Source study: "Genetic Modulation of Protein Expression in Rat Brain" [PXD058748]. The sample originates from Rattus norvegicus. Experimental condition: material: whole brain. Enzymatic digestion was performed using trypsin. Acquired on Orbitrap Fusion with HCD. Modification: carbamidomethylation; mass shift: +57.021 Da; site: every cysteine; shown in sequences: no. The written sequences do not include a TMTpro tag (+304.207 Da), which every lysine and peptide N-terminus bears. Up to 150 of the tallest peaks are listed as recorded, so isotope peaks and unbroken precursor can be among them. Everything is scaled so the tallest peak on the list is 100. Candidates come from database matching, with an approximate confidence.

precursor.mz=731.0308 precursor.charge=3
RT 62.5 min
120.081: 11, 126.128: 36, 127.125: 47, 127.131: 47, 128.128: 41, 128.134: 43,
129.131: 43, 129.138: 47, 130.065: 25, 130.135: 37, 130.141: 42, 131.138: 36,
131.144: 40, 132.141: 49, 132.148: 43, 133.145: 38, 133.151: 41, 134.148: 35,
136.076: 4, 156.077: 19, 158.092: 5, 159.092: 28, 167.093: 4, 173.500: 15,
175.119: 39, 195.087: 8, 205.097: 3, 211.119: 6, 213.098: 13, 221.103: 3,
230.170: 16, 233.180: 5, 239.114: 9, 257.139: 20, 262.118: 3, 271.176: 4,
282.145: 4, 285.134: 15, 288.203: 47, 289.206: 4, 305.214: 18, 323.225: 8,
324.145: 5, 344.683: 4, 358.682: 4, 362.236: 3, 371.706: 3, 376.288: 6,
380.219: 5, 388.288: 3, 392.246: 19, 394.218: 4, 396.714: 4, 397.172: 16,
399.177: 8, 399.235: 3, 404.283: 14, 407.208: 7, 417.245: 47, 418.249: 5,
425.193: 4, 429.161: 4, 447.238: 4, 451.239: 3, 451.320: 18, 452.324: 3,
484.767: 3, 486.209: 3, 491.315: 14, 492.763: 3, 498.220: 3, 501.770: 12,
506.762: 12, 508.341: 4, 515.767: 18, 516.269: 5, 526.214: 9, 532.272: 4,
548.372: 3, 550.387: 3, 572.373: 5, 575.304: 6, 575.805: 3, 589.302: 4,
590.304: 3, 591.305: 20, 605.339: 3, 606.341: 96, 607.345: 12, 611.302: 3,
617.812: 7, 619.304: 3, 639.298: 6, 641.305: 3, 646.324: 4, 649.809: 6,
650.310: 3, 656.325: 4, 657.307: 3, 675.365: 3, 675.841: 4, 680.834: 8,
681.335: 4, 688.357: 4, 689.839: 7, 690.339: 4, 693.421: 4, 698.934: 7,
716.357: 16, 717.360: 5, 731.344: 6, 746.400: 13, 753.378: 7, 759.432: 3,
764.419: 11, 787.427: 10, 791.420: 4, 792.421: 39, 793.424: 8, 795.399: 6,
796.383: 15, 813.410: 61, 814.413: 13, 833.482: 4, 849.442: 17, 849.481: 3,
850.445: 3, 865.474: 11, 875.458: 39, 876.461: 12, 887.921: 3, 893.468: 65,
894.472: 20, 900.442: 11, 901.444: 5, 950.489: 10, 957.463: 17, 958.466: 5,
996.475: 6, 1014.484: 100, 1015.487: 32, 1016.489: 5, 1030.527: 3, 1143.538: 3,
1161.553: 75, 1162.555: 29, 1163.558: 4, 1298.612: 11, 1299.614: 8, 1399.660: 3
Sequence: SVDWTHFGGSPPSDEIR - secure
PTMs: only the fixed ones; Theoretical neutral mass: 2190.0666 Da; Intensity explained: 83%; From protein: Hamartin (Tsc1, Q9Z136); Neutral mass: 2190.071 Da; Residues the ladder does not order: none
Peak identities: immonium F 120.081, tag reporter 126.128, tag reporter 127.125, tag reporter 127.131, tag reporter 128.128, tag reporter 128.134, tag reporter 129.131, tag reporter 129.138, tag reporter 130.135, tag reporter 130.141, tag reporter 131.138, tag reporter 131.144, tag reporter 132.141, tag reporter 132.148, tag reporter 133.145, tag reporter 133.151, tag reporter 134.148, y1-NH3 158.092, immonium W 159.092, y1 175.119, FG internal 205.097, TH-CO internal 211.119, TH-H2O internal 221.103, TH internal 239.114, HF-CO internal 257.139, FGG internal 262.118, y2-NH3 271.176, SPP internal 282.145, HF internal 285.134, y2 288.203, y2 iso1 289.206, whole tag 305.214, y6 2+ 358.682, b1 392.246, PPSD internal 397.172, HFGG internal 399.177, y3-H2O 399.235, y7 2+ 407.208, y3 417.245, y3 iso1 418.249, WTH internal 425.193, PSDE internal 429.161, b2 491.315, b6-H2O 2+ 506.762, b6 2+ 515.767, b6 2+ iso1 516.269, PPSDE internal 526.214, y4 532.272, b7 2+ 589.302, b3 606.341, b3 iso1 607.345, b8 2+ 617.812, y5 619.304, PPSDEI internal 639.298, b9 2+ 646.324, y12 2+ 649.809, y12 2+ iso1 650.310, b10-H2O 2+ 680.834, b10-H2O 2+ iso1 681.335, b10 2+ 689.839, b10 2+ iso1 690.339, y6 716.357, y6 iso1 717.360, b4 792.421, b4 iso1 793.424, y7-H2O 795.399, y7-NH3 796.383, y7 813.410, y7 iso1 814.413, a5 865.474, b5-H2O 875.458, b5-H2O iso1 876.461, b14 2+ 887.921, b5 893.468, b5 iso1 894.472, y8 900.442, y8 iso1 901.444, y9 957.463, y9 iso1 958.466, y10-H2O 996.475, y10 1014.484, y10 iso1 1015.487, y10 iso2 1016.489, b6 1030.527, y11-H2O 1143.538, y11 1161.553, y11 iso1 1162.555, y11 iso2 1163.558, y12 1298.612, y12 iso1 1299.614, y13 1399.660